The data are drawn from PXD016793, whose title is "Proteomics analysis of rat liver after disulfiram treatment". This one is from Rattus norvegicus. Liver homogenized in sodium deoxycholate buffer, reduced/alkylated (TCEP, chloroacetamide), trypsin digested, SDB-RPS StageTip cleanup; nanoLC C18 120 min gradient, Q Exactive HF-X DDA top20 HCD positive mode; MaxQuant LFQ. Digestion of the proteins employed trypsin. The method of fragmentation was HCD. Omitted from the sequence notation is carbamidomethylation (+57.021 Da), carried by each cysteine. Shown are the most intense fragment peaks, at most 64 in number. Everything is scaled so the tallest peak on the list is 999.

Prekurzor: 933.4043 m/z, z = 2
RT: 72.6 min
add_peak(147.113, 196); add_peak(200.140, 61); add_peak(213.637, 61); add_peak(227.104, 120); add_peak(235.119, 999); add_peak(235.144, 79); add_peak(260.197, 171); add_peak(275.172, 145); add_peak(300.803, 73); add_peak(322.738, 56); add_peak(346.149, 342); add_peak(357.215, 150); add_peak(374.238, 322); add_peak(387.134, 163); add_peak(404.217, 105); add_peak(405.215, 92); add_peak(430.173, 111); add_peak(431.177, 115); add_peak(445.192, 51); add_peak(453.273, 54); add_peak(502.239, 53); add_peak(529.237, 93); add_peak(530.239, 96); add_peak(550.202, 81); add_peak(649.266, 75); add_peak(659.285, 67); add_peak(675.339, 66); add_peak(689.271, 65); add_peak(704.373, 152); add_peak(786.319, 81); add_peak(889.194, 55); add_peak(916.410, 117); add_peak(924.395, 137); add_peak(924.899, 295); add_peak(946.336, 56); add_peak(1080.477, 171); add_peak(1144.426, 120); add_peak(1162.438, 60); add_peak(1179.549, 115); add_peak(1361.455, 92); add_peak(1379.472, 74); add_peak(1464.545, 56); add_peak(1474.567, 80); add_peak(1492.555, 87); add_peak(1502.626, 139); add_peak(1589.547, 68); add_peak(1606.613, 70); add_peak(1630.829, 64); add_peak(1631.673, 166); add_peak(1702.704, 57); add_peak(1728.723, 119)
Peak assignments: {"147.113": "y_1", "227.104": "internal-PE", "235.119": "b_2", "260.197": "y_2", "346.149": "b_3-H2O", "357.215": "y_3-NH3", "374.238": "y_3", "387.134": "internal-PEC", "649.266": "internal-PECYV", "704.373": "y_6", "786.319": "b_6", "924.395": "prec-H2O++", "924.899": "prec-NH3++", "946.336": "b_7", "1080.477": "y_9", "1144.426": "b_9-H2O", "1162.438": "b_9", "1179.549": "y_10", "1361.455": "b_11-H2O", "1379.472": "b_11", "1474.567": "b_12-H2O", "1492.555": "b_12", "1502.626": "y_12", "1606.613": "b_13", "1631.673": "y_13", "1728.723": "y_14"}
Peptide call: HPECYVCTDCGINLK
Probability correct: 0.99
Mods: only the fixed ones
Formula: C77H120N22O26S3
Calculated monoisotopic mass: 1864.7906 Da
Error: +1.8 ppm
Share of listed intensity explained: 70%
Backbone bonds with an ion: 11 of 14
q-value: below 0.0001
Protein: PDZ and LIM domain protein 1 (Pdlim1, P52944)
Observed mass: 1864.794 Da
Order not fixed by the main ion series: C4-Y5, T8-D9, C10-G11